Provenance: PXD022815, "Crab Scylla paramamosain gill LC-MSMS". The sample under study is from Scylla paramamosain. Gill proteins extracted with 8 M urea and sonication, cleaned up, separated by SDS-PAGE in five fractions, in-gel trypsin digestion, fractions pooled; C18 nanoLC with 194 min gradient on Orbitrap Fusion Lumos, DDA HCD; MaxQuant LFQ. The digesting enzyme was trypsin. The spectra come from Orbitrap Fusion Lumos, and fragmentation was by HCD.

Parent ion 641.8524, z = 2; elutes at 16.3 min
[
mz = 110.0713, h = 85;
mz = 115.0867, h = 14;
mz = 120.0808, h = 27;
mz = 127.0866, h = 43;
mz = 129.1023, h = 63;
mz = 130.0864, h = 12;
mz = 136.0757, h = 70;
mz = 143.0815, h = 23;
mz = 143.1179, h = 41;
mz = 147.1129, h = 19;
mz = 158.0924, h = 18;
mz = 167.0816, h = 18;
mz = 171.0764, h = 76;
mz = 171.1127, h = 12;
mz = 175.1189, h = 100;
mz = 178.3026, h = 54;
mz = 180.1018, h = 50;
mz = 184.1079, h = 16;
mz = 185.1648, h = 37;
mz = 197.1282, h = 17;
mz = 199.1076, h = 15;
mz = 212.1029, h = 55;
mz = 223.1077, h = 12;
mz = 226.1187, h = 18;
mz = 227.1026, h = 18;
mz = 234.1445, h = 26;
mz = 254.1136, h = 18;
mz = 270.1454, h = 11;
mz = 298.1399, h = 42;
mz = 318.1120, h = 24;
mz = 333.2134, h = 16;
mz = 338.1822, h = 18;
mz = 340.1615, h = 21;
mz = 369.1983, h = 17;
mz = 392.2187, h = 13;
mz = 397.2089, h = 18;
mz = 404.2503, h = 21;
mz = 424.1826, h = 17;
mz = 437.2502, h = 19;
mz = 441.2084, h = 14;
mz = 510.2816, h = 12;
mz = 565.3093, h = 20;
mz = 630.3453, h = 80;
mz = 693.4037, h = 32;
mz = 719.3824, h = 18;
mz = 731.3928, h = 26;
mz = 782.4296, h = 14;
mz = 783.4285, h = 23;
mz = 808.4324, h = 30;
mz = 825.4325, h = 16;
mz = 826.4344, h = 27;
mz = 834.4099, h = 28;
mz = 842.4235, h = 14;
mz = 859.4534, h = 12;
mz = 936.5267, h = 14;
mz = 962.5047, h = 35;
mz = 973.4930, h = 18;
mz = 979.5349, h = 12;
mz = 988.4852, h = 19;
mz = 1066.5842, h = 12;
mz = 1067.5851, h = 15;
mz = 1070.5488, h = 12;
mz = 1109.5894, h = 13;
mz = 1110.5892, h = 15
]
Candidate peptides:
  IVPNQTPEAVSK (prob. 99%)
PTMs: none
Formula: C56H95N15O19
Calculated monoisotopic mass: 1281.6929 Da
Mass error: -2.0 ppm
Explained intensity: 21%
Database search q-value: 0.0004
Source protein: Chitin-binding type-2 domain-containing protein (O3P69_003847, A0AAW0UEY8)
Protein positions: 558-569
Species: Scylla paramamosain
Precursor neutral mass: 1281.690 Da
Order taken from the database: I1-V2, P7-E8
Identified fragments: y1 = 147.1129; y2 = 234.1445; y3 = 333.2134; y4 = 404.2503; y6 = 630.3453; y7 = 731.3928; y8 = 859.4534; y9 = 973.4930; y10 = 1070.5488; y1-H2O = 129.1023; y1-NH3 = 130.0864; y8-NH3 = 842.4235; a2 = 185.1648